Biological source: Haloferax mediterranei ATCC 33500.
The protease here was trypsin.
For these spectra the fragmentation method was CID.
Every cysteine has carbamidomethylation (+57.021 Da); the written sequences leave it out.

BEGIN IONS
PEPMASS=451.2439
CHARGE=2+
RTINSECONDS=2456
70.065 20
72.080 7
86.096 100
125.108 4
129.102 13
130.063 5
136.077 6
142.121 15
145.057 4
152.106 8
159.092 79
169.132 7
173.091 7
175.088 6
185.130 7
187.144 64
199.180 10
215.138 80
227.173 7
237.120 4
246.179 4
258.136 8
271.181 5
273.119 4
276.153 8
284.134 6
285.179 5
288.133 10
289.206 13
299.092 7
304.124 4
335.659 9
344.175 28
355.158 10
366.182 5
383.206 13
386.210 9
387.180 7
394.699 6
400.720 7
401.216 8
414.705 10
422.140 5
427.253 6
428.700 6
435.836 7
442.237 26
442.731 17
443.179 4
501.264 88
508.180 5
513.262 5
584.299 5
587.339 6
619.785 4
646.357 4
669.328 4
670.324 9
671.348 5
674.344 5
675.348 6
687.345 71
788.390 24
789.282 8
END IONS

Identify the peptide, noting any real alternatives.
1. LTWPQEK [high, 95%]

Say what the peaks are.
70.065 = immonium P | 86.096 = immonium L/I | 129.102 = y1-H2O | 159.092 = immonium W | 187.144 = a2 | 215.138 = b2 | 276.153 = y2 | 288.133 = internal TW | 335.659 = y5-NH3++ | 344.175 = y5++ | 355.158 = internal PQE | 383.206 = b3-H2O | 394.699 = y6++ | 401.216 = b3 | 442.237 = p-H2O++ | 442.731 = p-NH3++ | 501.264 = y4 | 669.328 = y5-H2O | 687.345 = y5 | 788.390 = y6

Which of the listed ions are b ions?
b2 and b3.